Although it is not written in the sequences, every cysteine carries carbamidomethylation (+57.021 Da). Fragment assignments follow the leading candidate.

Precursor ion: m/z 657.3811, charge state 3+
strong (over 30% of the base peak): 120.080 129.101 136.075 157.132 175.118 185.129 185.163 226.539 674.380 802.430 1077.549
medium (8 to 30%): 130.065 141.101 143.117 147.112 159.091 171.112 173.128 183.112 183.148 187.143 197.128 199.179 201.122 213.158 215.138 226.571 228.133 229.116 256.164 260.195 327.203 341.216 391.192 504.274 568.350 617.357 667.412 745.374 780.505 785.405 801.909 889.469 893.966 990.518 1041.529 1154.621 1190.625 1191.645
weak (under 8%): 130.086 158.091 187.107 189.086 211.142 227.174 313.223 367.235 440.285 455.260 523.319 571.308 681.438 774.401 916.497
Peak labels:
175.12  y1
391.19  y3
504.27  y4
617.36  y5
674.38  y6
802.43  y7
889.47  y8
990.52  y9
1077.55  y10
1190.63  y11
213.16  b2
327.20  b4
440.29  b5
667.41  b8
158.09  y1-17
785.41  y7-17
185.16  a2
228.13  internal LGG
341.22  internal LGGL
Match: VLGGLGVAIISTSQGLLTDR
Confidence in the match: 0.99
Modifications: none | Elemental formula: C86H152N24O28 | Calculated monoisotopic mass: 1969.1208 Da | Share of listed intensity explained: 38% | Bonds covered: 14 of 19 | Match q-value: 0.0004 | Precursor neutral mass: 1969.121 Da | Stretches of unproven order: V1-L2, G6-A8, T18-D19

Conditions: Sample details: material: tomb wall material. enzyme=trypsin. What were the spectra measured on? Orbitrap Exploris 480.